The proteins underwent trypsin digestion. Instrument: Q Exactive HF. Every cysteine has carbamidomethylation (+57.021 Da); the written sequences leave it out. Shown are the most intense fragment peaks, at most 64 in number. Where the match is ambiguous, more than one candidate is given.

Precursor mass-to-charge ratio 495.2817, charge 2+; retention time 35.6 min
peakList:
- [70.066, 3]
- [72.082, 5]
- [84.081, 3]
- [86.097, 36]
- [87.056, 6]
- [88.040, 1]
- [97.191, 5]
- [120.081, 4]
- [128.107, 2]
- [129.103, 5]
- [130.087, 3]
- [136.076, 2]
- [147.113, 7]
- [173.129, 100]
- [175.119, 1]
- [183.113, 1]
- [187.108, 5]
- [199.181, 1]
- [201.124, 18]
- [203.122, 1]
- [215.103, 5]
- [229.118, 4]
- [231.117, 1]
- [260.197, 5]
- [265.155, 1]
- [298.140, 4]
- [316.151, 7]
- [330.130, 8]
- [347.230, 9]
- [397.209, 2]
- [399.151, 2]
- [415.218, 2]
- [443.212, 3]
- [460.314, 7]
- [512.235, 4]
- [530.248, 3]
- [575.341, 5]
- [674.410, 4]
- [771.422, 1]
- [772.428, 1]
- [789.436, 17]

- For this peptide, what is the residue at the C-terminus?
  It is lysine (K).

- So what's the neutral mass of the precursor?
  Neutral mass: 988.549 Da; formula: (m/z − 1.00728) × 2.

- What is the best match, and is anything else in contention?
  - SLDVDLSLK (prob. 99%)

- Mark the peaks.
  147.113 y1
260.197 y2
347.230 y3
460.314 y4
575.341 y5
674.410 y6
789.436 y7
201.124 b2
316.151 b3
415.218 b4
530.248 b5
129.103 y1-H2O
130.087 y1-NH3
771.422 y7-H2O
183.113 b2-H2O
298.140 b3-H2O
397.209 b4-H2O
512.235 b5-H2O
173.129 a2
187.108 DV-CO internal
215.103 DV internal
229.118 LD internal
330.130 DVD internal
443.212 LDVD internal
72.082 V immonium
84.081 K-NH3 immonium
86.097 L/I immonium
88.040 D immonium